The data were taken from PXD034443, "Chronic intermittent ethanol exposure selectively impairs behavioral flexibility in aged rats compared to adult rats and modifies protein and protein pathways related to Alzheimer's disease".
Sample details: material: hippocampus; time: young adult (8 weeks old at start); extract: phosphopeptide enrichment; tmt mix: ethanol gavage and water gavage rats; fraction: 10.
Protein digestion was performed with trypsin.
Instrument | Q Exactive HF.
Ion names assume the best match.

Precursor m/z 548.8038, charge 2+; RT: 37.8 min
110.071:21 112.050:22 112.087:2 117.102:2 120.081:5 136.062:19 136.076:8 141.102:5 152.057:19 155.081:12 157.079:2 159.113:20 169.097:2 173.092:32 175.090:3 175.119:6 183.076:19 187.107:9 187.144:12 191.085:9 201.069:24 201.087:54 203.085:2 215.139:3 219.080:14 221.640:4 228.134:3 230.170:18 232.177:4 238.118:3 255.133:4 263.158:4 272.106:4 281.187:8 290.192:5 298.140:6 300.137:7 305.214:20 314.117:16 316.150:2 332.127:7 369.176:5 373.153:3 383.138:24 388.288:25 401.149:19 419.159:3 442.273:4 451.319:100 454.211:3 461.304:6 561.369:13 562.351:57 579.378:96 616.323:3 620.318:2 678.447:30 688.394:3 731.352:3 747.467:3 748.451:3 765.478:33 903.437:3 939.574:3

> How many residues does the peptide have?
It contains 7 residues.

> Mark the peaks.
int SV-CO = 159.113, int SV-H2O = 169.097, a2 = 173.092, int AM-CO = 175.090, b2-H2O = 183.076, int SV = 187.107, int MS-CO = 191.085, int MS-H2O = 201.069, b2 = 201.087, int AM = 203.085, int MS = 219.080, int VQ = 228.134, intact tag = 305.214, b3-H2O = 314.117, b3 = 332.127, b4-H2O = 401.149, b4 = 419.159, y1 = 451.319, y2-H2O = 561.369, y2-NH3 = 562.351, y2 = 579.378, y3 = 678.447, y4-H2O = 747.467, y4-NH3 = 748.451, y4 = 765.478

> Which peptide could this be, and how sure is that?
EAMSVQK[TMTpro], very high, 98%

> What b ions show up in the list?
b2, b3 and b4.

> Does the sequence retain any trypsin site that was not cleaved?
No missed cleavages.

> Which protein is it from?
Malic enzyme (Me3, A0A0G2K4C6), residues 651 to 657; number of other genes with the same peptide: 1.

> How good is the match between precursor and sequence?
theoretical_mz=548.8032; error=+1.1 ppm.